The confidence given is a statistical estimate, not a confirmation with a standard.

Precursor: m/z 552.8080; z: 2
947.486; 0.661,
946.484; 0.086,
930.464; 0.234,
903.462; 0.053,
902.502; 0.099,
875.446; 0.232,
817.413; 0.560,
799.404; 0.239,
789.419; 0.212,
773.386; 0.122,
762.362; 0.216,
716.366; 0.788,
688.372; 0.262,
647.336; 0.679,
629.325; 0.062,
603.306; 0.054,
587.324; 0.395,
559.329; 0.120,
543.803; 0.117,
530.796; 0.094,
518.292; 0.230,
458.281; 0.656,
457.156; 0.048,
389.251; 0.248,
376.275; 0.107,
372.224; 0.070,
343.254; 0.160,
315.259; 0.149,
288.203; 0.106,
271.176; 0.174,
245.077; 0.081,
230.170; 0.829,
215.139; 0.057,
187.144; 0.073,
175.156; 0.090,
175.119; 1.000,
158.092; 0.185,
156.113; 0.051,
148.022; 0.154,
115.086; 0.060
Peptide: [TMT6plex]-LDEETLR
Certainty: 99%
Mods: a TMT 6/10/11-plex tag on the N-terminus
Calculated monoisotopic mass: 1103.6025 Da
Backbone bonds with an ion: 6 of 6
Precursor neutral mass: 1103.601 Da
Residues whose order the peaks leave open: none
Labelled peaks: {"y1": 175.119, "y2": 288.203, "y3": 389.251, "y4": 518.292, "y5": 647.336, "y6": 762.362, "b1": 343.254, "b2": 458.281, "b3": 587.324, "b4": 716.366, "b5": 817.413, "y1-NH3": 158.092, "y2-NH3": 271.176, "y3-NH3": 372.224, "y5-H2O": 629.325, "b5-H2O": 799.404, "a1": 315.259, "a3": 559.329, "a4": 688.372, "a5": 789.419, "p-H2O++": 543.803, "internal TL-CO": 187.144, "internal TL": 215.139, "internal DE": 245.077, "whole tag": 230.170}

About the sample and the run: The origin of the sample is Mus musculus. Conditions of this sample: strain: C57BL/6J; genotype: wild type. The peptides come from proteins digested with trypsin. The instrument in this experiment was Orbitrap Fusion Lumos.